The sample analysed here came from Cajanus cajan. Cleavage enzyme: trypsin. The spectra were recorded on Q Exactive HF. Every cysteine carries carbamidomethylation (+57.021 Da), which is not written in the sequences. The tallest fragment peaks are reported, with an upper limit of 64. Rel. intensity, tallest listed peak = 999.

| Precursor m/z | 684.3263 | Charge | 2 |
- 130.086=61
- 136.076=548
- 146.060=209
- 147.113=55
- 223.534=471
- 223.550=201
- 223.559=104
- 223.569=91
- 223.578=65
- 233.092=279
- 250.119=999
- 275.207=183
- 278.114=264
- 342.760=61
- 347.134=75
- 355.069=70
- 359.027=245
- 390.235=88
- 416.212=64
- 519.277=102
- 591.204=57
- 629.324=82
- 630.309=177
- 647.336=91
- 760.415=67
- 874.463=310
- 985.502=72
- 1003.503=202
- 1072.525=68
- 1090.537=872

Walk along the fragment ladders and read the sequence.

Neutral mass 1366.638 Da (precursor m/z 684.3263, 2+).

In the y series, reading runs from the C-terminus and begins at water plus a proton (19.018):
y1 147.113: +128.095 = K
y2 275.207: +128.094 = K
y3 390.235: +115.028 = D
y4 519.277: +129.042 = E
y5 647.336: +128.059 = Q
y6 760.415: +113.079 = L/I
y7 874.463: +114.048 = N
y8 1003.503: +129.040 = E
y9 1090.537: +87.034 = S
Subtract the last y ion from the whole peptide (MH+): 277.11 = possibly N + Y

From these steps alone: [277.11]SENLQEDKK. L stands for leucine or isoleucine, which have the same mass.

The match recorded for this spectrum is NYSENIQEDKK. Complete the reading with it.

NY accounts for the 277.11 gap (calc. 277.106).
Total: 1366.636 Da calculated, 1366.638 Da from the precursor.

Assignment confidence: 0.99
Fragment ions: y1-NH3+ 130.086, imm. Y 136.076, y1+ 147.113, a2+ 250.119, y2+ 275.207, b2+ 278.114, b3-H2O+ 347.134, y3+ 390.235, y4+ 519.277, b5-NH3+ 591.204, y5-H2O+ 629.324, y5-NH3+ 630.309, y5+ 647.336, y6+ 760.415, y7+ 874.463, y8-H2O+ 985.502, y8+ 1003.503, y9-H2O+ 1072.525, y9+ 1090.537